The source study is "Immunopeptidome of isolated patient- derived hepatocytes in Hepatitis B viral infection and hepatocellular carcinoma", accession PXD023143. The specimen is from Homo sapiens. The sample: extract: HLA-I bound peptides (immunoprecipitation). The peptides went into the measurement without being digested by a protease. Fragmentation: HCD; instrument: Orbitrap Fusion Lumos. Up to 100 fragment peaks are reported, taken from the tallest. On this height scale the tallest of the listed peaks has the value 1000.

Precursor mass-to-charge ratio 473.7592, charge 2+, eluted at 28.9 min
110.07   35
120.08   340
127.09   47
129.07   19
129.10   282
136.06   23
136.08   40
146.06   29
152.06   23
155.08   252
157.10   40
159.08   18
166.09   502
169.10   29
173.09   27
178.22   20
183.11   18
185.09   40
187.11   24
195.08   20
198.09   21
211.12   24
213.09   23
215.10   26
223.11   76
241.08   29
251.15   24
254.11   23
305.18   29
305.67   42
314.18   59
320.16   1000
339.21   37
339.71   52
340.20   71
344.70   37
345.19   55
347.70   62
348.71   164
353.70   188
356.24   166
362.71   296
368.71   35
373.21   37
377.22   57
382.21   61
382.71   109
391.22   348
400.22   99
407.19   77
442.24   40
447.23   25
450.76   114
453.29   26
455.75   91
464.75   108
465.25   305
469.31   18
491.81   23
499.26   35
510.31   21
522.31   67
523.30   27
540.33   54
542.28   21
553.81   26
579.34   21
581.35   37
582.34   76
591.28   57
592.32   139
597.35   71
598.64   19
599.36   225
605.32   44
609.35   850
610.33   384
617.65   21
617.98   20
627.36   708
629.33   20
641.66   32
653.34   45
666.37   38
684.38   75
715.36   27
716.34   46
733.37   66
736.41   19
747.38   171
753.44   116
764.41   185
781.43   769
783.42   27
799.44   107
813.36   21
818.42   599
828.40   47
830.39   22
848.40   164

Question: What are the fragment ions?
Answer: {"y_1+ +F": 166.09, "y_2+ +G": 223.11, "y_3+ +P": 320.16, "y_4+ +S": 407.19, "y_6+ +PS": 591.28, "y_7+ +R": 747.38, "y_8+ +A": 818.42, "b_3+ +KAR": 356.24, "b_4+ +P": 453.29, "b_5+ +S": 540.33, "b_6+ +S": 627.36, "b_6++": 314.18, "b_7++ +P": 362.71, "b_8+ +G": 781.43, "b_8++": 391.22, "b_2-NH3+": 183.11, "b_3-NH3+": 339.21, "b_5-H2O+": 522.31, "b_6-H2O+": 609.35, "b_6-NH3+": 610.33, "b_6-H2O++": 305.18, "b_6-NH3++": 305.67, "b_7-H2O++": 353.70, "b_8-NH3+": 764.41, "b_8-H2O++": 382.21, "b_8-NH3++": 382.71, "a_6+": 599.36, "a_8+": 753.44, "precursor-H2O++": 464.75, "precursor-NH3++": 465.25, "internal PG-CO": 127.09, "internal PG": 155.08, "internal PS-CO": 157.10, "internal PS": 185.09, "immonium F": 120.08}

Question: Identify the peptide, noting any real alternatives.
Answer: {"KARPSSPGF": "secure"}

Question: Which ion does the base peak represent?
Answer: The ion at m/z 320.16 is y_3+, corresponding to the last 3 residues (PGF), charge 1+.